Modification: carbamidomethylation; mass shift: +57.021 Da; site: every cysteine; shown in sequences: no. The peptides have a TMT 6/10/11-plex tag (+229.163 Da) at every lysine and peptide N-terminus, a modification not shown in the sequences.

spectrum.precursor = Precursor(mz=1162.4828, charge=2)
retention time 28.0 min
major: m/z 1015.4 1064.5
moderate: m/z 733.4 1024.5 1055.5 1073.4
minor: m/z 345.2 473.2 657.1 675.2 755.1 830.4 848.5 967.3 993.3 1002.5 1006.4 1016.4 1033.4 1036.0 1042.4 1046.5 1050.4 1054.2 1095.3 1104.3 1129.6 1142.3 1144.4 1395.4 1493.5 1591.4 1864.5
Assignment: DQS(ph)DET(ph)S(ph)EDDKK
Confidence: high
PTMs: phosphorylation on S3, phosphorylation on T6 and phosphorylation on S7; Formula: C77[13C]12H148N18[15N]3O44P3; Calculated mass: 2322.9516 Da; Error: -0.2 ppm; Share of listed intensity explained: 8%; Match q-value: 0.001; Neutral mass: 2322.951 Da; Order not shown by the fragments: D1-D9
Matched peaks: 657.1 is b4-H3PO4+, 733.4 is y2+, 848.5 is y3+, 967.3 is b6-H3PO4+, 1493.5 is b10-H3PO4+, 1591.4 is b10+

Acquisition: The origin of the sample is Homo sapiens. Experimental condition: strain: HEK293T; material: cells; extract: phosphopeptide enrichment (Fe-NTA); fraction: 1. Protease used: trypsin. Tandem mass spectra were obtained on Orbitrap Fusion Lumos by means of CID fragmentation. Fragment m/z values are accurate only to about 0.5.